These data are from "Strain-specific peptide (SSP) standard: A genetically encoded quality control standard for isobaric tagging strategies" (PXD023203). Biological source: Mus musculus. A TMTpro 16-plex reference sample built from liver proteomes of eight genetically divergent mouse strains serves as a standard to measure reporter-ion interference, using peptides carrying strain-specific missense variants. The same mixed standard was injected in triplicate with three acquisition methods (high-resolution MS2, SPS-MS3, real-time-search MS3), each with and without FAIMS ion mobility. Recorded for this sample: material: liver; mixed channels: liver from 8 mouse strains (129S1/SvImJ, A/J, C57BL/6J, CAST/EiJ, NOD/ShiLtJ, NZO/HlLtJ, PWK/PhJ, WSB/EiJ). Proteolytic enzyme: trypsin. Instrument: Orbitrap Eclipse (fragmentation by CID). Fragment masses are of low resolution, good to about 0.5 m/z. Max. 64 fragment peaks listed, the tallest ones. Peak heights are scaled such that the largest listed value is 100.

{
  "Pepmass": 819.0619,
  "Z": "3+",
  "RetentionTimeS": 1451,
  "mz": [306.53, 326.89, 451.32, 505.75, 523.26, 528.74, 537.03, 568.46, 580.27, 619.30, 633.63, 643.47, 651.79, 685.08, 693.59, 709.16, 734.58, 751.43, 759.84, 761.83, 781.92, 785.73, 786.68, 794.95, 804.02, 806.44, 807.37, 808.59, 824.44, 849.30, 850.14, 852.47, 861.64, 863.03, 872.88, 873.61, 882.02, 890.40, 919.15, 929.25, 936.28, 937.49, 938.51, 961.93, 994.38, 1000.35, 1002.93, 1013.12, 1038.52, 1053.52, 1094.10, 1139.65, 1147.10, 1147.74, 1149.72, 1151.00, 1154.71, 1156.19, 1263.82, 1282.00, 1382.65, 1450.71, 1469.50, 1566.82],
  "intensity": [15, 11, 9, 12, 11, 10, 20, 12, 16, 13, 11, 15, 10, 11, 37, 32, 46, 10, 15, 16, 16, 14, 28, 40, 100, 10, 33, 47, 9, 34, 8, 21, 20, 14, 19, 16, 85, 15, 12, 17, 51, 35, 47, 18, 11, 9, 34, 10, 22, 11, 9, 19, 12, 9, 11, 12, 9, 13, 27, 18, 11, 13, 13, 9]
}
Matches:
  [TMTpro]-QGEDN[Deamidated]SHTQDTEDLEK[TMTpro], probability 98%
Mods: a TMTpro tag on the N-terminus, deamidation on N5 and a TMTpro tag on K16
Matched intensity: 54%
Bond coverage: 12 of 15
Species: Mus musculus
Stretches of unproven order: Q1-E3, T8-Q9
Fragment annotation: 451.32 is y1+; 580.27 is y2+; 619.30 is b3+; 651.79 is b9++; 693.59 is y3+; 709.16 is b10++; 734.58 is b4+; 759.84 is b11++; 794.95 is y11-H2O++; 804.02 is y11++; 808.59 is y4+; 824.44 is b12++; 849.30 is b5+; 850.14 is b5+ M+1; 861.64 is y12++; 872.88 is b13-H2O++; 882.02 is b13++; 919.15 is y13++; 936.28 is b6+; 938.51 is b14++; 1002.93 is b15++; 1038.52 is y6+; 1382.65 is y9+